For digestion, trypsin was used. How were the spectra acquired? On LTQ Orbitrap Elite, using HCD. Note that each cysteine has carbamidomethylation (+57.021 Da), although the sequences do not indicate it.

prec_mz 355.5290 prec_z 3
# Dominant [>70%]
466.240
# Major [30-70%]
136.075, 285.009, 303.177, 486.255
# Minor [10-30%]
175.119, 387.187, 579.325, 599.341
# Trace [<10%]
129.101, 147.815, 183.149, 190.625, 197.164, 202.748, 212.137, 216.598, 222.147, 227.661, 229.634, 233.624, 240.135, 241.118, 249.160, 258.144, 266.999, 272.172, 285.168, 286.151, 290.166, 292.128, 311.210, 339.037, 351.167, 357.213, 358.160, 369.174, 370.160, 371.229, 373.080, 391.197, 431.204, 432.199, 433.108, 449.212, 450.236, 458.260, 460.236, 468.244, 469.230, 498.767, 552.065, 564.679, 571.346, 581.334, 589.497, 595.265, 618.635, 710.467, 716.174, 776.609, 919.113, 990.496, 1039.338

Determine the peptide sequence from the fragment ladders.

A neutral mass of 1063.565 Da follows from the precursor at m/z 355.5290 with charge 3+.

From a start of water plus a proton (19.018), the y ions read from the C-terminal end:
y1 175.119: +156.101 = R
y2 303.177: +128.058 = Q
y3 466.240: +163.063 = Y
y4 579.325: +113.085 = L/I
Difference between MH+ and the last y ion: 485.25 = a gap of unknown composition

The b-ion series, read from the N-terminus, with a start of 1.007 (one proton):
b2 258.144: +257.137 = a gap (could be E + K, or R + T, in either order)
b3 387.187: +129.043 = E
b4 486.255: +99.068 = V
b5 599.341: +113.086 = L/I
Interval from the last b ion to the full peptide (MH+ less H2O): 447.22 = a gap of unknown composition

Combined: {257.137}EVLYQR. These steps give only the mass of each gap. Each L may be isoleucine.

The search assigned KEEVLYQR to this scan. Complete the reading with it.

257.137 = KE (calculated 257.138)
Its calculated mass is 1063.566 Da, and the precursor gives 1063.565.

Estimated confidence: confident, 99%
Fragment ions:
466.240	y3
486.255	b4
303.177	y2
136.075	immonium Y
599.341	b5
579.325	y4
387.187	b3
175.119	y1
468.244	b4-H2O
233.624	y3^2+
286.151	y2-NH3
458.260	a4
258.144	b2
240.135	b2-H2O
571.346	a5
449.212	y3-NH3
358.160	int EEV
369.174	b3-H2O
290.166	y4^2+
469.230	b4-NH3
292.128	int YQ
370.160	b3-NH3
581.334	b5-H2O
241.118	b2-NH3
285.168	y2-H2O